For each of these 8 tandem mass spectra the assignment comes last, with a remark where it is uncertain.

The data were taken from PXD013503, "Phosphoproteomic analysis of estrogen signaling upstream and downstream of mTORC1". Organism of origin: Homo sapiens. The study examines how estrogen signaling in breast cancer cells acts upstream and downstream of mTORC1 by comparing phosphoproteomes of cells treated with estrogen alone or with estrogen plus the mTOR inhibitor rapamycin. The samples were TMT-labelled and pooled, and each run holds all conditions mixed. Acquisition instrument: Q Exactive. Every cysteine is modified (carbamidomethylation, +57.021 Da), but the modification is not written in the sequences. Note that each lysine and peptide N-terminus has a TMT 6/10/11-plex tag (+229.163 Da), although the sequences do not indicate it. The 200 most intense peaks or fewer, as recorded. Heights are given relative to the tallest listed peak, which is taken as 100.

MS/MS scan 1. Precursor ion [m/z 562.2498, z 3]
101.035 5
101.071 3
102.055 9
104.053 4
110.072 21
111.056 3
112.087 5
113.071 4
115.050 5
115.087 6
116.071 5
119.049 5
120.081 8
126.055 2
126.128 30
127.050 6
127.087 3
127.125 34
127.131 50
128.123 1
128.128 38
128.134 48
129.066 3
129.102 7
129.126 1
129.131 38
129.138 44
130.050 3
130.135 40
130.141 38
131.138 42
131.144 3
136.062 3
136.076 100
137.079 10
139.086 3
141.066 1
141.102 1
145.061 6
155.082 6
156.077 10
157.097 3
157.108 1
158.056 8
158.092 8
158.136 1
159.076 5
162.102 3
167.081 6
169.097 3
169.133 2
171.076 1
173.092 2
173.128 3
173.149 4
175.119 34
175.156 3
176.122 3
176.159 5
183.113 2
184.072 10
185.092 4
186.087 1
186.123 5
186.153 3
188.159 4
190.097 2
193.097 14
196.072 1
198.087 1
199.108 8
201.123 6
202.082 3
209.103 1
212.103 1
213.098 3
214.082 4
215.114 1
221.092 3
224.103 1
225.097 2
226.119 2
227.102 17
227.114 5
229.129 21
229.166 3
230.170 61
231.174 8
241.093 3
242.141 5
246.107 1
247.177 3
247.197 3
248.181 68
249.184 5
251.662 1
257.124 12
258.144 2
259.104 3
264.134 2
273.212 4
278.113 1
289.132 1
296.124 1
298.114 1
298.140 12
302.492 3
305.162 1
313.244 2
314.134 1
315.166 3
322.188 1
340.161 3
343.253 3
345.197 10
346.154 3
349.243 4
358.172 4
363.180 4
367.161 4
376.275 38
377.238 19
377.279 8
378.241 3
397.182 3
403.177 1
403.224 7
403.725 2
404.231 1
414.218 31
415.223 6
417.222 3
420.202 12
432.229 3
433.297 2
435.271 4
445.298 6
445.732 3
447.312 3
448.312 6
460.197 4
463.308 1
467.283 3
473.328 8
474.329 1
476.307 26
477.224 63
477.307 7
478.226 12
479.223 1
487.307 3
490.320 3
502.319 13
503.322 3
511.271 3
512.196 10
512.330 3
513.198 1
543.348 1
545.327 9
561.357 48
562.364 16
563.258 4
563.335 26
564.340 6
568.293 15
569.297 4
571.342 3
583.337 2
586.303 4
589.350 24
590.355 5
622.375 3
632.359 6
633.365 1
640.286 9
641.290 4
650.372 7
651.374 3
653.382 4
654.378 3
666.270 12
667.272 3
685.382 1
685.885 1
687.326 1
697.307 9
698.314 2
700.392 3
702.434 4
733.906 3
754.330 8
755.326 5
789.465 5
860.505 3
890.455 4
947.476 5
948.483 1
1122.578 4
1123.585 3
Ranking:
* FVSSGS[Phospho]GGGYGGGMR	tentative, 45%
* FVS[Phospho]SGSGGGYGGGMR	tentative, 40%
* FVSS[Phospho]GSGGGYGGGMR	speculative, 15%
Species: Homo sapiens
Precursor neutral mass: 1683.728 Da
Peak labels (best match): 104.053 = imm. M | 112.087 = imm. R-17 | 120.081 = imm. F | 126.128 = reporter ion | 127.125 = reporter ion | 127.131 = reporter ion | 128.123 = reporter ion | 128.128 = reporter ion | 128.134 = reporter ion | 129.126 = reporter ion | 129.131 = reporter ion | 129.138 = reporter ion | 130.135 = reporter ion | 130.141 = reporter ion | 131.138 = reporter ion | 131.144 = reporter ion | 136.076 = imm. Y | 137.079 = imm. Y iso1 | 157.108 = y1-18 | 158.092 = y1-17 | 175.119 = y1 | 176.122 = y1 iso1 | 230.170 = intact tag | 231.174 = intact tag iso1 | 278.113 = int GGY | 289.132 = y2-17 | 346.154 = y3-17 | 349.243 = a1 | 363.180 = y3 | 377.238 = b1 | 378.241 = b1 iso1 | 403.177 = y4-17 | 420.202 = y4 | 448.312 = a2 | 460.197 = y5-17 | 476.307 = b2 | 477.224 = y5 | 477.307 = b2 iso1 | 478.226 = y5 iso1 | 479.223 = y5 iso2 | 545.327 = b3-18 | 622.375 = a4 | 632.359 = b4-18 | 633.365 = b4-18 iso1 | 640.286 = y6 | 641.290 = y6 iso1 | 650.372 = b4 | 651.374 = b4 iso1 | 697.307 = y7 | 698.314 = y7 iso1 | 754.330 = y8 | 755.326 = y8 iso1 | 890.455 = b8-98 | 947.476 = b9-98 | 948.483 = b9-98 iso1

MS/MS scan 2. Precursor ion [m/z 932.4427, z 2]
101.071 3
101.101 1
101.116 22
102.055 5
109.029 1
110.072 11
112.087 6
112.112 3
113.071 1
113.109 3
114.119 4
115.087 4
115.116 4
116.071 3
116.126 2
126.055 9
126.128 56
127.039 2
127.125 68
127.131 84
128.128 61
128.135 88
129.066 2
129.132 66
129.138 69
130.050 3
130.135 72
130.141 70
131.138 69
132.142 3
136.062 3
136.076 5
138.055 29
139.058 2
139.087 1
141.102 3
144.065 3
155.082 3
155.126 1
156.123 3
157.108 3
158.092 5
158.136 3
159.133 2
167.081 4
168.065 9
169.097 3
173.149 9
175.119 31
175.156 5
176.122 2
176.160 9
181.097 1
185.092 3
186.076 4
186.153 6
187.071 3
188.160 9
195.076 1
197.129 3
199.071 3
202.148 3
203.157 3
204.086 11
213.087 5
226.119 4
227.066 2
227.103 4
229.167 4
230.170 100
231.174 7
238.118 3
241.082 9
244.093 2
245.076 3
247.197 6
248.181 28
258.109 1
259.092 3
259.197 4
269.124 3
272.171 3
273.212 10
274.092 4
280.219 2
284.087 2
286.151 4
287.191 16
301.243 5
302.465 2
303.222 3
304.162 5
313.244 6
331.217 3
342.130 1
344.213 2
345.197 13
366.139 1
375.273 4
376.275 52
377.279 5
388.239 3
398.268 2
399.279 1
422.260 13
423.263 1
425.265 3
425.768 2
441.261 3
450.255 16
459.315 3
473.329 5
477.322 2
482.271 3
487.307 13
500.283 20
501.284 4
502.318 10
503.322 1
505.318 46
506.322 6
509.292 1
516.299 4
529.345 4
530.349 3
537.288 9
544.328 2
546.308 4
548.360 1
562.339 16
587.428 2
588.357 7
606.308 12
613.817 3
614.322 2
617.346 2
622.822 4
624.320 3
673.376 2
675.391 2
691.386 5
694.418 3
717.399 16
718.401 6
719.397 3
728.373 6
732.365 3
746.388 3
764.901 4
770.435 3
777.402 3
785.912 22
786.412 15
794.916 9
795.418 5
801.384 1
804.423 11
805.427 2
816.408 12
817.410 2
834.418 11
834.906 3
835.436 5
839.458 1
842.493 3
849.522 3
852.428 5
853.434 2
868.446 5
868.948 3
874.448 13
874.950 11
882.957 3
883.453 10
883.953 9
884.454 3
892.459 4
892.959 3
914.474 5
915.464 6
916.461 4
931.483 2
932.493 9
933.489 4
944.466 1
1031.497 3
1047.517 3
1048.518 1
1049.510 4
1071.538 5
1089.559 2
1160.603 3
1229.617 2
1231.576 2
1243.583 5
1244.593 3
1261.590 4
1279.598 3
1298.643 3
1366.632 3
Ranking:
* GYSS[Phospho]LDQSPDEK	fair, 70%
* GYSSLDQS[Phospho]PDEK	speculative, 25%
Species: Homo sapiens
Precursor neutral mass: 1862.871 Da
Peak labels (best match): 101.071 = imm. Q | 102.055 = imm. E | 126.128 = reporter ion | 127.125 = reporter ion | 127.131 = reporter ion | 128.128 = reporter ion | 128.135 = reporter ion | 129.132 = reporter ion | 129.138 = reporter ion | 130.135 = reporter ion | 130.141 = reporter ion | 131.138 = reporter ion | 132.142 = reporter ion iso1 | 136.076 = imm. Y | 230.170 = intact tag | 231.174 = intact tag iso1 | 259.197 = a1 | 287.191 = b1 | 342.130 = int PDE | 376.275 = y1 | 377.279 = y1 iso1 | 422.260 = a2 | 423.263 = a2 iso1 | 450.255 = b2 | 487.307 = y2-18 | 505.318 = y2 | 506.322 = y2 iso1 | 509.292 = a3 | 537.288 = b3 | 606.308 = b4-98 | 717.399 = y4 | 718.401 = y4 iso1 | 719.397 = y4 iso2 | 804.423 = y5 | 805.427 = y5 iso1 | 834.418 = b6-98 | 883.453 = parent-98(2+) | 883.953 = parent-98(2+) iso1 | 884.454 = parent-98(2+) iso2 | 914.474 = y6-18 | 915.464 = y6-17 | 916.461 = y6-17 iso1 | 1047.517 = y7 | 1048.518 = y7 iso1 | 1049.510 = b8-98 | 1160.603 = y8 | 1229.617 = y9-98 | 1261.590 = b10-98

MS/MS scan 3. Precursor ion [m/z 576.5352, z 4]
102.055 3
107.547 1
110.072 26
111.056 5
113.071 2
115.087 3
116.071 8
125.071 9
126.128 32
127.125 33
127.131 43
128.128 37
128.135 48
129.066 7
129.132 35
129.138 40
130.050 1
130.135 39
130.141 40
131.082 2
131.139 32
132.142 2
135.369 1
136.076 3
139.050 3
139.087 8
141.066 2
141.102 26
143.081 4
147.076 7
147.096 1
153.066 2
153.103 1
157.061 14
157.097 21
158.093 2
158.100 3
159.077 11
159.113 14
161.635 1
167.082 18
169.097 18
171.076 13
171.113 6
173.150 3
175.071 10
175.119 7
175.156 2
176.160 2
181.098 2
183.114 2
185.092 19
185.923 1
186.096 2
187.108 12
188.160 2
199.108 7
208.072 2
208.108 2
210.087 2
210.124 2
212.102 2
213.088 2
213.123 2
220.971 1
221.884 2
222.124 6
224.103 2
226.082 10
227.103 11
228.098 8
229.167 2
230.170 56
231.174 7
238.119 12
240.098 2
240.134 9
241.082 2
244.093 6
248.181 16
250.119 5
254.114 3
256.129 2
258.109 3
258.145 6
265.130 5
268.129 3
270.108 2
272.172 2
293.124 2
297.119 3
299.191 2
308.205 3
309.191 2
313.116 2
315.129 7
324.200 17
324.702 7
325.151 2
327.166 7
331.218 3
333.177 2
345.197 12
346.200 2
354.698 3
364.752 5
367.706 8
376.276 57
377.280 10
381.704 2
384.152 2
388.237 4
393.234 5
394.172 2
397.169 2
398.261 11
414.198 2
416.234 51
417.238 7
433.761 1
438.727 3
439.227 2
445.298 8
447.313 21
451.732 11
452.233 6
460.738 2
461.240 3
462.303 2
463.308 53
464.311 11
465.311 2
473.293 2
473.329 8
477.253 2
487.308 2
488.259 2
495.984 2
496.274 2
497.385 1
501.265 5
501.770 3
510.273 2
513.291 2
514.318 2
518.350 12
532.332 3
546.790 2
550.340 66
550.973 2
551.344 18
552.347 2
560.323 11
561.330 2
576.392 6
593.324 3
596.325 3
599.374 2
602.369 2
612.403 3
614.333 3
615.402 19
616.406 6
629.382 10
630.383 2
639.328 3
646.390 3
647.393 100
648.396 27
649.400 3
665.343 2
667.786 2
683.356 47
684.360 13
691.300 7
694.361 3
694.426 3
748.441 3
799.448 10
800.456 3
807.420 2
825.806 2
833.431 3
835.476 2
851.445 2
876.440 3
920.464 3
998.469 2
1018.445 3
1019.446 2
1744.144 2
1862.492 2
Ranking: not identified
Precursor neutral mass: 2302.112 Da

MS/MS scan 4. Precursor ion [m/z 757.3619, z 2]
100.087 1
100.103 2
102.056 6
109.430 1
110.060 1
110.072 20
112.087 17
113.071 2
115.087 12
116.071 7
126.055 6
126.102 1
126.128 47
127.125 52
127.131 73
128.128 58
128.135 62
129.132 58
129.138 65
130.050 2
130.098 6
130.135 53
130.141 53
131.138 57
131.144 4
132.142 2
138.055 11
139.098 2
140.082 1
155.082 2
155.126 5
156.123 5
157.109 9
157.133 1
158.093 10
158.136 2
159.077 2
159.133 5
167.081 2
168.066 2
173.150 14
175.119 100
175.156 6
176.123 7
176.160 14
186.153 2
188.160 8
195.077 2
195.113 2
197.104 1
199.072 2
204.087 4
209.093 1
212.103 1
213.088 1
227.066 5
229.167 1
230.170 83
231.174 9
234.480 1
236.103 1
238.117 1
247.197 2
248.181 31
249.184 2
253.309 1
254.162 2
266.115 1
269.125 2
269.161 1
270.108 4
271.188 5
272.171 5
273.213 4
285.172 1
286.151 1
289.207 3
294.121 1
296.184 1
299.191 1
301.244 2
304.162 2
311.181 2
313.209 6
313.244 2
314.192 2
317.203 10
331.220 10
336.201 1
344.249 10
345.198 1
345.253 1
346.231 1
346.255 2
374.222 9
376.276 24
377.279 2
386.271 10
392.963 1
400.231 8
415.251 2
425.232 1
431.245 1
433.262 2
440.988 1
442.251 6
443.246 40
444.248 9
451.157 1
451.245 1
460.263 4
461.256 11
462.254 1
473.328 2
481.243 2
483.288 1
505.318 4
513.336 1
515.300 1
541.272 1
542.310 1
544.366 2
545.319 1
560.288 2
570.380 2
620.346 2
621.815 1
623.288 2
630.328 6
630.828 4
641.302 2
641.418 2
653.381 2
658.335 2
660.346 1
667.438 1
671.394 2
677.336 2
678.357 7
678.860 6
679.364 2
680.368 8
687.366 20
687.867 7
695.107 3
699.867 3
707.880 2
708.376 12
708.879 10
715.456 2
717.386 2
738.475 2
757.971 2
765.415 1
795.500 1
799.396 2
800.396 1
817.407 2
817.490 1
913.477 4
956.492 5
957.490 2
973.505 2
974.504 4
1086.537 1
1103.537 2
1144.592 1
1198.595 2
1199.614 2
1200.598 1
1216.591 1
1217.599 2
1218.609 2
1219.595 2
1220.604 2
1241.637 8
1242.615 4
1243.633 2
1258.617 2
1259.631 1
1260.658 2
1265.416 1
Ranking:
* SGSPISS[Phospho]EERR	tentative, 60%
* SGSPIS[Phospho]SEERR	speculative, 30%
* SGS[Phospho]PISSEERR	speculative, 5%
Species: Homo sapiens
Precursor neutral mass: 1512.709 Da
Peak labels (best match): 102.056 = imm. E | 112.087 = imm. R-17 | 126.128 = reporter ion | 127.125 = reporter ion | 127.131 = reporter ion | 128.128 = reporter ion | 128.135 = reporter ion | 129.132 = reporter ion | 129.138 = reporter ion | 130.135 = reporter ion | 130.141 = reporter ion | 131.138 = reporter ion | 131.144 = reporter ion | 132.142 = reporter ion iso1 | 157.109 = y1-18 | 158.093 = y1-17 | 175.119 = y1 | 176.123 = y1 iso1 | 230.170 = intact tag | 231.174 = intact tag iso1 | 289.207 = a1 | 313.209 = y2-18 | 314.192 = y2-17 | 317.203 = b1 | 331.220 = y2 | 346.231 = a2 | 374.222 = b2 | 433.262 = a3 | 442.251 = y3-18 | 443.246 = b3-18 | 444.248 = b3-18 iso1 | 460.263 = y3 | 461.256 = b3 | 462.254 = b3 iso1 | 653.381 = b5-18 | 671.394 = b5 | 708.376 = parent-98(2+) | 708.879 = parent-98(2+) iso1 | 956.492 = b8-98 | 957.490 = b8-98 iso1 | 1241.637 = b10-98

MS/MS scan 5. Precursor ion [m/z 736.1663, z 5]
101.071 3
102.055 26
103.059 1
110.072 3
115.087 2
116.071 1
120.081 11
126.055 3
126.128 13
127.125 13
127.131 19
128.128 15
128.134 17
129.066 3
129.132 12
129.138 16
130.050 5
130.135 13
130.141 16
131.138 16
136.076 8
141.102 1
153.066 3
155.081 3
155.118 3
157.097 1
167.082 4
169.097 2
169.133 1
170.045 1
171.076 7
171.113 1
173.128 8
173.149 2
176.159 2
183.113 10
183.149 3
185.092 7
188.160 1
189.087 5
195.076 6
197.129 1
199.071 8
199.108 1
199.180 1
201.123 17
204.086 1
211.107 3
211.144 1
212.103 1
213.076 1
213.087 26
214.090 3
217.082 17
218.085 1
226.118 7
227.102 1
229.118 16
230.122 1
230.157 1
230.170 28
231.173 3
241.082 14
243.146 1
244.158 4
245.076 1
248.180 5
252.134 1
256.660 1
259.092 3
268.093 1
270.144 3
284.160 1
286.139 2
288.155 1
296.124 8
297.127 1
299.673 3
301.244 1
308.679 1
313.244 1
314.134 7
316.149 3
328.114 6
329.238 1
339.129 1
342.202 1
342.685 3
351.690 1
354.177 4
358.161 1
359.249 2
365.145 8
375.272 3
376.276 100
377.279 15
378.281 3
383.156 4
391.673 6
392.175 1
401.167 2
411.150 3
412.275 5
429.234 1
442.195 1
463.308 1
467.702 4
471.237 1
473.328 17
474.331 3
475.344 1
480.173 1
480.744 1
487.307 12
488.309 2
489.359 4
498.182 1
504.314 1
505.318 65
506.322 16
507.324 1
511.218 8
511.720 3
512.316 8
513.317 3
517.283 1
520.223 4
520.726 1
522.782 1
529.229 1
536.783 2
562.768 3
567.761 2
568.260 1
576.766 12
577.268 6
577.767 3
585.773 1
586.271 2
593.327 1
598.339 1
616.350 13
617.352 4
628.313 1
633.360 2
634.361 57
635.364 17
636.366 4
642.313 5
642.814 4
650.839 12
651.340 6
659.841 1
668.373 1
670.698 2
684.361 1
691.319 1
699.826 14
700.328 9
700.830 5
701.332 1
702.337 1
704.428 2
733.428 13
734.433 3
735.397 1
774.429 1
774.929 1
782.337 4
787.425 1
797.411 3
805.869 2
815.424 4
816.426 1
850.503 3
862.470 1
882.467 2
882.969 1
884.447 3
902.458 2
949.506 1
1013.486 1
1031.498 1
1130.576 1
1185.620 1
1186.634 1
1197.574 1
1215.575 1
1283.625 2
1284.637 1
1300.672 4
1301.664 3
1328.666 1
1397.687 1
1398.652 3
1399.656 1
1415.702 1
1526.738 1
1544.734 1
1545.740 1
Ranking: no reliable match
Precursor neutral mass: 3675.795 Da

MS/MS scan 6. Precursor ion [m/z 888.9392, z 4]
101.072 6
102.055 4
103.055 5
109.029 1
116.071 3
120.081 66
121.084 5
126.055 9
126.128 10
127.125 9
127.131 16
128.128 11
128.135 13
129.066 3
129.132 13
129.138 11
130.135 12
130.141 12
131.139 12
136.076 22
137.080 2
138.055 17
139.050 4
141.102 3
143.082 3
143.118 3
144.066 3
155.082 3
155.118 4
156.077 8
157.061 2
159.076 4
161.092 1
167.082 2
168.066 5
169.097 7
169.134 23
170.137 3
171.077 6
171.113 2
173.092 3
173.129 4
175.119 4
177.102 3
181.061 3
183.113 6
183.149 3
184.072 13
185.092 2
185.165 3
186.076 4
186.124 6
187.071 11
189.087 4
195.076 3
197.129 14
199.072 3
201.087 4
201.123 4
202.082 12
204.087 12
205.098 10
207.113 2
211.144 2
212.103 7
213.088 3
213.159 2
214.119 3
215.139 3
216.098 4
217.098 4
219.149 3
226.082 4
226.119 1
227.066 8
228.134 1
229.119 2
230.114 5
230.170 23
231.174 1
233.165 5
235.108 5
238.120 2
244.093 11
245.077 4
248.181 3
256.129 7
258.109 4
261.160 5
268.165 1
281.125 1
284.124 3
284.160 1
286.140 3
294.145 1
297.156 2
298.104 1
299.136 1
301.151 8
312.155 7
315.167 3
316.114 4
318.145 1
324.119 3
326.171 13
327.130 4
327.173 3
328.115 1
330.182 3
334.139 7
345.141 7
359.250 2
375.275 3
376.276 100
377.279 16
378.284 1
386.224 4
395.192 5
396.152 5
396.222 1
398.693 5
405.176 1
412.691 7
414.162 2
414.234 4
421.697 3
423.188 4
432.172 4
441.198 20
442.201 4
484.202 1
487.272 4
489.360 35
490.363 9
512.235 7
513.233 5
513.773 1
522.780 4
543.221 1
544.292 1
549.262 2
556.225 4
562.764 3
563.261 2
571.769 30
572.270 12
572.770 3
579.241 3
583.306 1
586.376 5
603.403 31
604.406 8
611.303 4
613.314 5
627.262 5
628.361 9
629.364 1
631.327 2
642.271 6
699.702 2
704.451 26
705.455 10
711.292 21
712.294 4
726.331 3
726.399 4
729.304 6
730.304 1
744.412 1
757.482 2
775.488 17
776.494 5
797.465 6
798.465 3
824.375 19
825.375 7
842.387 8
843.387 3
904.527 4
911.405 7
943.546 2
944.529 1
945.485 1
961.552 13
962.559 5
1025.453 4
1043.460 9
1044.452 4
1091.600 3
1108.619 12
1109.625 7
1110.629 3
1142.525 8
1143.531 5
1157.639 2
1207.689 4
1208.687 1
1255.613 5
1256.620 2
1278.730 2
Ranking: unidentified
Precursor neutral mass: 3551.728 Da

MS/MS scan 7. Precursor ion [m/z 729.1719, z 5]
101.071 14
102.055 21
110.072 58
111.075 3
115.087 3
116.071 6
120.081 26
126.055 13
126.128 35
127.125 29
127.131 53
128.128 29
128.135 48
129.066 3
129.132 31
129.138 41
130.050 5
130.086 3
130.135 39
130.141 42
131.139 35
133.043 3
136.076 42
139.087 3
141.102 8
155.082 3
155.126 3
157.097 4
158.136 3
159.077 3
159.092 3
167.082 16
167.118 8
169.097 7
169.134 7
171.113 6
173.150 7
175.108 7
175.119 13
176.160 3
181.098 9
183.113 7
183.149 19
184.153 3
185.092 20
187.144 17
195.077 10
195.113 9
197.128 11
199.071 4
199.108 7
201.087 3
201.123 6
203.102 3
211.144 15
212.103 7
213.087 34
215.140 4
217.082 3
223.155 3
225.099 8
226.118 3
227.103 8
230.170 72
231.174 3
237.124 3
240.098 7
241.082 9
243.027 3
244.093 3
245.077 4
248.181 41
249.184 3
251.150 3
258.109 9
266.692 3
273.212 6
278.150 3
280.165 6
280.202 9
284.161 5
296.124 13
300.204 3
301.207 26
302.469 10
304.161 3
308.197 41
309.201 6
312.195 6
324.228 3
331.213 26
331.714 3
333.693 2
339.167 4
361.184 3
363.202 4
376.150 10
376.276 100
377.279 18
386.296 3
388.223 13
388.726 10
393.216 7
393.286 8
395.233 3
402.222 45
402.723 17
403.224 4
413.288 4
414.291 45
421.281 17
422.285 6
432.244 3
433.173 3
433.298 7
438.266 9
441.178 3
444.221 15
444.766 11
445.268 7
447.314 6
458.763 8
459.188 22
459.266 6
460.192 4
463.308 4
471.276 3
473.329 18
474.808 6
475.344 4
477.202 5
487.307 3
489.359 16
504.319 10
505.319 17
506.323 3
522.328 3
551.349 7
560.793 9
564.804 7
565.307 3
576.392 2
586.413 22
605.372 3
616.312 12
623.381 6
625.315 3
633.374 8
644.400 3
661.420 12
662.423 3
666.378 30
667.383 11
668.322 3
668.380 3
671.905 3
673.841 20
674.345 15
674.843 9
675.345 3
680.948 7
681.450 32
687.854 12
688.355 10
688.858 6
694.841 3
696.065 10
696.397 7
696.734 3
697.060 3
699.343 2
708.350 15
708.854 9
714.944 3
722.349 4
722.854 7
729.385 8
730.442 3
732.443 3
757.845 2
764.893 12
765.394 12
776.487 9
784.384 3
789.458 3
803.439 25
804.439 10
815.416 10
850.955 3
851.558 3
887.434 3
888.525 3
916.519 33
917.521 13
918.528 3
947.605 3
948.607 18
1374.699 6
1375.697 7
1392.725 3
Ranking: none found
Precursor neutral mass: 3640.823 Da

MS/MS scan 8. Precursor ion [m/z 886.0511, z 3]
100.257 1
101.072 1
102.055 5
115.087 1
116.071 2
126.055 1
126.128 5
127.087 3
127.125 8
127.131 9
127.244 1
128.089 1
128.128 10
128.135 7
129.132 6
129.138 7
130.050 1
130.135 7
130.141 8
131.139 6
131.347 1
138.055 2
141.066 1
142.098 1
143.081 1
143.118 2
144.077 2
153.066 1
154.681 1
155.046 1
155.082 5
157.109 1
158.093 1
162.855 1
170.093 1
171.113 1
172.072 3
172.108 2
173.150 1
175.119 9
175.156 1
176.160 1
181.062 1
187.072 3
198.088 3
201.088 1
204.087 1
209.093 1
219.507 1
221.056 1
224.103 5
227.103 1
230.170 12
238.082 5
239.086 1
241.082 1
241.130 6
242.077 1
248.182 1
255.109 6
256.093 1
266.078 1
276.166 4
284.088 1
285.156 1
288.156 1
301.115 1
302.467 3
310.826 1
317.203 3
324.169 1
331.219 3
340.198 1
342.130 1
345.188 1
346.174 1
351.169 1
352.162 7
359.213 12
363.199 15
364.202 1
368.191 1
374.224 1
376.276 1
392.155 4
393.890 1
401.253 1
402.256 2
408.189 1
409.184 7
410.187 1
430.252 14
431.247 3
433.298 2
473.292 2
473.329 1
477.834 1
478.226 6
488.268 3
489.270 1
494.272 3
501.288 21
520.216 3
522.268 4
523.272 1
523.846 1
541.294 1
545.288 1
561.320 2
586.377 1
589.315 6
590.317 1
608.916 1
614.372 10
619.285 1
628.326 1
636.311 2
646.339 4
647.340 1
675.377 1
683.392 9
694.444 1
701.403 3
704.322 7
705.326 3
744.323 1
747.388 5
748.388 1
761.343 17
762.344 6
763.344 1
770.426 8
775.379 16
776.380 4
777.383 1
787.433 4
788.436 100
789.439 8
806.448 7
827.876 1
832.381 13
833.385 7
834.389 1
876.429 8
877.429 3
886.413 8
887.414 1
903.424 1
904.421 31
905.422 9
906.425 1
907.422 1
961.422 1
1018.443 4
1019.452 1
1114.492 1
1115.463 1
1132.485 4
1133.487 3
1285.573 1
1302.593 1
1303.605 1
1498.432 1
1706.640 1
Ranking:
* SGGGTGEEPGS[Phospho]QGLNGEAGPEDSTR with an M+1 precursor	firm, 99%
Cleavages seen: 19 of 24
Species: Homo sapiens
Precursor neutral mass: 2655.131 Da (M+1 peak)
Peak labels: 101.072 = imm. Q | 102.055 = imm. E | 126.128 = reporter ion | 127.125 = reporter ion | 127.131 = reporter ion | 128.128 = reporter ion | 128.135 = reporter ion | 129.132 = reporter ion | 129.138 = reporter ion | 130.135 = reporter ion | 130.141 = reporter ion | 131.139 = reporter ion | 157.109 = y1-18 | 158.093 = y1-17 | 172.072 = int GGG | 175.119 = y1 | 230.170 = intact tag | 276.166 = y2 | 285.156 = int GLN | 301.115 = int NGE | 317.203 = b1 | 342.130 = int PED | 345.188 = y3-18 | 346.174 = y3-17 | 363.199 = y3 | 364.202 = y3 iso1 | 374.224 = b2 | 431.247 = b3 | 478.226 = y4 | 488.268 = b4 | 489.270 = b4 iso1 | 561.320 = a5 | 589.315 = b5 | 590.317 = b5 iso1 | 628.326 = b6-18 | 646.339 = b6 | 647.340 = b6 iso1 | 704.322 = y6 | 705.326 = y6 iso1 | 744.323 = y7-17 | 747.388 = a7 | 748.388 = a7 iso1 | 761.343 = y7 | 762.344 = y7 iso1 | 763.344 = y7 iso2 | 775.379 = b7 | 776.380 = b7 iso1 | 777.383 = b7 iso2 | 832.381 = y8 | 833.385 = y8 iso1 | 834.389 = y8 iso2 | 876.429 = a8 | 877.429 = a8 iso1 | 904.421 = b8 | 905.422 = b8 iso1 | 906.425 = b8 iso2 | 907.422 = b8 iso3 | 961.422 = y9 | 1018.443 = y10 | 1019.452 = y10 iso1 | 1115.463 = y11-17 | 1132.485 = y11 | 1133.487 = y11 iso1 | 1285.573 = y13-17 | 1302.593 = y13 | 1303.605 = y13 iso1